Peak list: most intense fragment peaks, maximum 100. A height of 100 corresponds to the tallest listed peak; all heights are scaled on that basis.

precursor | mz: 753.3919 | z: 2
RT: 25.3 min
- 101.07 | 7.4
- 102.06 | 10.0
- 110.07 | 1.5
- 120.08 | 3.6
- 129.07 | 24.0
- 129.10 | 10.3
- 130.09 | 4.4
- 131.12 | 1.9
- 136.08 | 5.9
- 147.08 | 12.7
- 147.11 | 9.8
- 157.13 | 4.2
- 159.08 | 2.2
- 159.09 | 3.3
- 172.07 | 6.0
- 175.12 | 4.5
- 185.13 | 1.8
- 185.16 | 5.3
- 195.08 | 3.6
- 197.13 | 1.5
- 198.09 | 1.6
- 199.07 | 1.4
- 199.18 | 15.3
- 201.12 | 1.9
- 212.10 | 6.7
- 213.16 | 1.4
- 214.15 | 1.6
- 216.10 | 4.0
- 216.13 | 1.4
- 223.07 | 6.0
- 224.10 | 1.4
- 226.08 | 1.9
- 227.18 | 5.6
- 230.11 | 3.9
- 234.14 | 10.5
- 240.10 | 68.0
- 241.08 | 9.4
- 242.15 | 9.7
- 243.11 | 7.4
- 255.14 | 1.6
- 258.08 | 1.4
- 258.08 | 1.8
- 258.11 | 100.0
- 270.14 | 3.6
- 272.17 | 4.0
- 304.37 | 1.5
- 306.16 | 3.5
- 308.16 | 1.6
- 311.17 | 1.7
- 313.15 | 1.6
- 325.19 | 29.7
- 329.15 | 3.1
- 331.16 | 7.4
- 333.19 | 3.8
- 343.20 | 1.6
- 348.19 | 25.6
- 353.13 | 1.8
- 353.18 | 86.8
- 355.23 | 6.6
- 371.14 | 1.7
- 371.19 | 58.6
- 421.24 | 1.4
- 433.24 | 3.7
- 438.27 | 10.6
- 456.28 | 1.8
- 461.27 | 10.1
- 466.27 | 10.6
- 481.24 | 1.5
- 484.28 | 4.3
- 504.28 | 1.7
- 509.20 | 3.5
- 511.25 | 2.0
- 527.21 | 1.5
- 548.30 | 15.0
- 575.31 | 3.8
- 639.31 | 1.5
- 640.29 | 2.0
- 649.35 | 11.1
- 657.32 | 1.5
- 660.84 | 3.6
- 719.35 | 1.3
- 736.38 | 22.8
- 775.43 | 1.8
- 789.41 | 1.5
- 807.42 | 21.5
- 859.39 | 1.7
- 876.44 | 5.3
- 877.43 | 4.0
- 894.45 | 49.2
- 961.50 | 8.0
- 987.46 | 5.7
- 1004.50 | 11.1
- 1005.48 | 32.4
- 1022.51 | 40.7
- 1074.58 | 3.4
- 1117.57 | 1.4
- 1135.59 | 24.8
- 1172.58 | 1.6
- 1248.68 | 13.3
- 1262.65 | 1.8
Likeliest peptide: EQLIQSASTSLNSK, probability 99%
Mods: none
Molecular formula: C62H108N18O25
Share of listed intensity explained: 76%
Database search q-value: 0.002
From protein: Uncharacterized protein (PCOR1329_LOCUS25815, A0ABN9S3Q2)
Measured neutral mass: 1504.769 Da
Residues whose order the peaks leave open: E1-Q2
Ions assigned:
| m/z | ion |
|---|---|
| 147.11 | y1 |
| 234.14 | y2 |
| 348.19 | y3 |
| 461.27 | y4 |
| 548.30 | y5 |
| 649.35 | y6 |
| 736.38 | y7 |
| 807.42 | y8 |
| 894.45 | y9 |
| 1022.51 | y10 |
| 1135.59 | y11 |
| 1248.68 | y12 |
| 258.11 | b2 |
| 371.19 | b3 |
| 484.28 | b4 |
| 129.10 | y1-H2O |
| 130.09 | y1-NH3 |
| 216.13 | y2-H2O |
| 331.16 | y3-NH3 |
| 719.35 | y7-NH3 |
| 789.41 | y8-H2O |
| 876.44 | y9-H2O |
| 877.43 | y9-NH3 |
| 1004.50 | y10-H2O |
| 1005.48 | y10-NH3 |
| 240.10 | b2-H2O |
| 241.08 | b2-NH3 |
| 353.18 | b3-H2O |
| 466.27 | b4-H2O |
| 102.06 | a1 |
| 230.11 | a2 |
| 343.20 | a3 |
| 456.28 | a4 |
| 159.08 | internal-SA |
| 198.09 | internal-QS-H2O |
| 199.18 | internal-LI-CO |
| 201.12 | internal-SL |
| 214.15 | internal-QL-CO |
| 216.10 | internal-QS |
| 227.18 | internal-LI |
| 242.15 | internal-QL |
| 355.23 | internal-QLI |
| 101.07 | imm. Q |

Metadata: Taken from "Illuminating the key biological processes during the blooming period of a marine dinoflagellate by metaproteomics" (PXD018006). Source species: Prorocentrum donghaiense. Recorded for this sample: material: cells (field phytoplankton); setting: coastal sea, dinoflagellate bloom area; extract: tryptic peptides, high-pH reversed-phase fraction. Protease for the digest: trypsin. Fragmentation was carried out by HCD, with Q Exactive HF as the instrument.